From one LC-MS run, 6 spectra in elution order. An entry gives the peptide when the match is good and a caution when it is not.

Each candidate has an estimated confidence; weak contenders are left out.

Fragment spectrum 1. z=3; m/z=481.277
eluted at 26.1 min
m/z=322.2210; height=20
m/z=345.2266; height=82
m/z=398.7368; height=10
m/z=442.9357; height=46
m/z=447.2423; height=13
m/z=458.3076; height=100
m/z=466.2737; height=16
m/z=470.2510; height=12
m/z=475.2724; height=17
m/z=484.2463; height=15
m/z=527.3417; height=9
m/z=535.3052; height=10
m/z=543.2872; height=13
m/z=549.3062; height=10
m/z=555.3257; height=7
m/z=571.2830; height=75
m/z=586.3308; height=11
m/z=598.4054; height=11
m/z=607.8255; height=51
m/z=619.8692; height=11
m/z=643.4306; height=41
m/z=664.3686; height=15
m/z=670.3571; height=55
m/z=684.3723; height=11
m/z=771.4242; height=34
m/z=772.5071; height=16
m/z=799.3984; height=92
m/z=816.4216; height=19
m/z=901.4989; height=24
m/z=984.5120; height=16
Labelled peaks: {"y4": 458.31, "b7": 799.40, "y3": 345.23, "b5": 571.28, "b6": 670.36, "y11^3": 442.94, "y5": 643.43, "y5^2": 322.22, "prec-H2O^3": 475.27, "b8": 984.51, "b8-NH3^2": 484.25, "y10-NH3^2": 619.87, "b9^2": 549.31}
Likeliest peptide: DARVEVEK[Carbamidomethyl]IIGR
Reliability: toss-up, 40%
Close rivals: none

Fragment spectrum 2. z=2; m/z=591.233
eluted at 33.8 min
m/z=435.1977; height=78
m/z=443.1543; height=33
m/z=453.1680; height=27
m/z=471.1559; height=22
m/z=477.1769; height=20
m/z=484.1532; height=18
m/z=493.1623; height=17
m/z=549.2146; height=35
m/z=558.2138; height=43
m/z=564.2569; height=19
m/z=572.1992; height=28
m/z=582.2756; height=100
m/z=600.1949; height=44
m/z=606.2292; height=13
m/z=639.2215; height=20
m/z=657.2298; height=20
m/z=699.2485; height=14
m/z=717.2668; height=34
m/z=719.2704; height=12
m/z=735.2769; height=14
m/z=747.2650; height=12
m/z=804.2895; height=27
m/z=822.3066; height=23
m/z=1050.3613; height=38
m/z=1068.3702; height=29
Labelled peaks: {"y4": 582.28, "y3": 435.20, "b5": 600.19, "y8-H2O": 1050.36, "y5-H2O": 717.27, "y8": 1068.37, "a5": 572.20, "y6-H2O": 804.29, "y6": 822.31, "y7^2": 477.18, "y4-H2O": 564.26, "y5": 735.28, "b6": 747.27, "a6": 719.27}
Likeliest peptide: LDMSEFMER plus an aluminium ion in place of three protons (+23.958 Da), site not determined
Reliability: very likely, 90%
Close rivals: none

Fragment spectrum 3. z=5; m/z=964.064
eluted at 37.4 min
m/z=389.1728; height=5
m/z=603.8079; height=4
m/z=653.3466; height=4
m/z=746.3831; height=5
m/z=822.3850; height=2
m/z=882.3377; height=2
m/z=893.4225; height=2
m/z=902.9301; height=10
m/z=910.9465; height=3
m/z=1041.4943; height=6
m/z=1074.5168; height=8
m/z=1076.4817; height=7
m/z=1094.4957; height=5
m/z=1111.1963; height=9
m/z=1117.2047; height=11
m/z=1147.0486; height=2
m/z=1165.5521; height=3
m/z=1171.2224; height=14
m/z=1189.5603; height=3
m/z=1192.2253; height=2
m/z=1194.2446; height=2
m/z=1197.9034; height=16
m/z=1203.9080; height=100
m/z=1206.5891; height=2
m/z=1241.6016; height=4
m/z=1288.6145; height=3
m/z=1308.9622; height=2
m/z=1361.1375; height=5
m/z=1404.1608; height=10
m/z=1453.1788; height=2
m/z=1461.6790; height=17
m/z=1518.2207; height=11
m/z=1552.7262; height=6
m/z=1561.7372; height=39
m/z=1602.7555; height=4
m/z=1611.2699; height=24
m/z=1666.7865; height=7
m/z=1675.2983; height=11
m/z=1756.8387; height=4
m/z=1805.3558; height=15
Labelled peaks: {"y27^2": 1611.27, "y28^3": 1117.20, "y28^2": 1675.30, "b25^2": 1518.22, "y27^3": 1074.52, "y28-NH3^2": 1666.79, "y27-NH3^2": 1602.76}
Likeliest peptide: C[Carbamidomethyl]EEIHQNIC[Carbamidomethyl]AVLQLPDLTELFLMKDM[Oxidation]EGFVRDISAEQIDR, carrying an aluminium ion in place of three protons (+23.958 Da) at an undetermined site
Reliability: long shot, 25%
Close rivals: C[Carbamidomethyl]EEIHQNIC[Carbamidomethyl]AVLQLPDLTELFLM[Oxidation]KDMEGFVRDISAEQIDR with an aluminium ion in place of three protons (+23.958 Da); the site is not settled [long shot, 10%]
The peaks do not settle the modification site.

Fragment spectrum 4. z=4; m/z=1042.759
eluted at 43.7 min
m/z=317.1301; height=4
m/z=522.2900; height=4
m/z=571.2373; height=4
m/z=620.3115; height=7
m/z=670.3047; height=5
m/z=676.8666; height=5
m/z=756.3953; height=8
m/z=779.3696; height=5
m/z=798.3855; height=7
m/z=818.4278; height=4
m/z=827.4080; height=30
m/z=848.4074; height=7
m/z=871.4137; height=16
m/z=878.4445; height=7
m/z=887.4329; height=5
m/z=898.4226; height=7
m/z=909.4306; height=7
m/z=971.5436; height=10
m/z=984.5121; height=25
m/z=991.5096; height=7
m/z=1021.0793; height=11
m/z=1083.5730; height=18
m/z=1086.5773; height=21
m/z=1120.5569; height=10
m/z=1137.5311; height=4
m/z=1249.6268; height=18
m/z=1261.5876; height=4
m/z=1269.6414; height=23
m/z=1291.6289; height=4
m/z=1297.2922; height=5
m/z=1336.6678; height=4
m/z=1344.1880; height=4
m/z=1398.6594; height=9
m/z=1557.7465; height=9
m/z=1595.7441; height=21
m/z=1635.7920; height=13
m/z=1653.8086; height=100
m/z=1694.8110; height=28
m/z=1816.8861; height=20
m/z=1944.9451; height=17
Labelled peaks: {"y15": 1653.81, "y15^2": 827.41, "b16": 1694.81, "y8": 984.51, "y11": 1269.64, "b10": 1086.58, "b15": 1595.74, "y16": 1816.89, "y9": 1083.57, "b11": 1249.63, "y17": 1944.95, "y7": 871.41, "y15-H2O": 1635.79, "b9": 971.54, "y12": 1398.66, "y6": 756.40, "b15^2": 798.39, "b12": 1336.67, "PGTEGE internal": 571.24, "VC[Carbamidomethyl]G internal": 317.13, "y4": 522.29}
Likeliest peptide: VVTSDLKDIDYSSGDVC[Carbamidomethyl]GVLVQYPGTEGEVLDYAEFVK picked at isotope +1
Reliability: very likely, 90%
Close rivals: none
Calculated monoisotopic mass: 4165.9929 Da | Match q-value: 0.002 | Order taken from the database: V1-I9, S13-D15, C17-V21, P24-T26, G28-E29, Y33-A34, E35-K38

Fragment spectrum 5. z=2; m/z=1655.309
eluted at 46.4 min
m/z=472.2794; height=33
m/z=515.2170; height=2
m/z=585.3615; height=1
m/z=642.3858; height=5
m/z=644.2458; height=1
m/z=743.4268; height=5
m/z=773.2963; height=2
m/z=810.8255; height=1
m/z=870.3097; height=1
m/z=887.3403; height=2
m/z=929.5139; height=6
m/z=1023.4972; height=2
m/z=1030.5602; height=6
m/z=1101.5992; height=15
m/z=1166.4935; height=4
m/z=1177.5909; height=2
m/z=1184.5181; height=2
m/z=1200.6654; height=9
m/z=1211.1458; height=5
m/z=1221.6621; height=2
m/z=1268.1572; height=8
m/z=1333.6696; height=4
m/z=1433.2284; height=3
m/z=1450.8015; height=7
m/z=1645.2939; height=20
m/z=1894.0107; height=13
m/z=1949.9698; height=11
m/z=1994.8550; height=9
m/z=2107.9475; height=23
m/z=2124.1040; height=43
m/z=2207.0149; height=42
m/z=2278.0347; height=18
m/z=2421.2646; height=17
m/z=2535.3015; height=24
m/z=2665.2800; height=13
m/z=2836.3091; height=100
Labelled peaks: {"b27": 2836.31, "y19": 2124.10, "b21": 2207.01, "y4": 472.28, "y24": 2535.30, "b20": 2107.95, "prec-H2O^2": 1645.29, "b22": 2278.03, "y22": 2421.26, "y10": 1101.60, "y17": 1894.01, "y11": 1200.67, "b19": 1994.86, "y24^2": 1268.16, "y13": 1450.80, "y9": 1030.56, "y8": 929.51, "y6": 642.39, "y7": 743.43, "y22^2": 1211.15, "b12-H2O": 1166.49, "b12": 1184.52, "b9": 887.34, "b7": 773.30, "b5": 515.22, "y5": 585.36, "b6": 644.25, "b9-NH3": 870.31}
Likeliest peptide: AENEAEEGGPTVTESDIQHIVATWTGIPVEK picked at isotope +2
Reliability: near certain, 99%
Close rivals: none
Calculated monoisotopic mass: 3306.5892 Da | Order taken from the database: A1-A5, P10-V12, T13-E14, S15-Q18, P28-K31

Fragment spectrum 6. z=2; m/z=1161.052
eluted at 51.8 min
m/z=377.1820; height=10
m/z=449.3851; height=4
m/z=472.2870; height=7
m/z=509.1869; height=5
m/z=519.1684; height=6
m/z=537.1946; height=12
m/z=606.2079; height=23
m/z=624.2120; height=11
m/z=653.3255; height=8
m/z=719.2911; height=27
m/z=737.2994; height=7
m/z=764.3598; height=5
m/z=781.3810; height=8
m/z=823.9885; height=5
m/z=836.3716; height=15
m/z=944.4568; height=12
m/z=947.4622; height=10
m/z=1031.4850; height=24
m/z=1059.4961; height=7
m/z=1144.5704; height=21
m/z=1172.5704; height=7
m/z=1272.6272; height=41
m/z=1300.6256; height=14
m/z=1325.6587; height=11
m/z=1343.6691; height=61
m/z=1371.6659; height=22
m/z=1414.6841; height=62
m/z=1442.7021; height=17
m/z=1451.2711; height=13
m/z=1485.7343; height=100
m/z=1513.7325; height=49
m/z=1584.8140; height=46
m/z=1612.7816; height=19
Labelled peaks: {"y13": 1485.73, "y12": 1414.68, "y11": 1343.67, "y14": 1584.81, "y10": 1272.63, "b6-H2O": 719.29, "y8": 1031.49, "b5-H2O": 606.21, "y9": 1144.57, "b7": 836.37, "y7": 944.46, "b5": 624.21, "y11-H2O": 1325.66, "y3": 377.18, "y6": 781.38, "y5": 653.33, "b6": 737.30, "b4-H2O": 519.17, "y6-NH3": 764.36}
Likeliest peptide: [Formyl]-YTDESLVAAAQLSYQYISDR
Reliability: toss-up, 40%
Close rivals: YTDES[Formyl]LVAAAQLSYQYISDR [long shot, 30%]; YT[Formyl]DESLVAAAQLSYQYISDR [long shot, 20%]
The peaks do not settle the modification site.

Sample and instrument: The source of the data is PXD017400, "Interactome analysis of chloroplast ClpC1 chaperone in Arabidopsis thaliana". Source organism: Arabidopsis thaliana. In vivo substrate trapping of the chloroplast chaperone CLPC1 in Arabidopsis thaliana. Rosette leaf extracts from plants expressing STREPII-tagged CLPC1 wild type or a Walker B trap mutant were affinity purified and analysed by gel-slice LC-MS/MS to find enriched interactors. Experimental condition: material: rosette leaf, StrepTactin affinity eluate. The protease here was trypsin. Acquired on Q Exactive.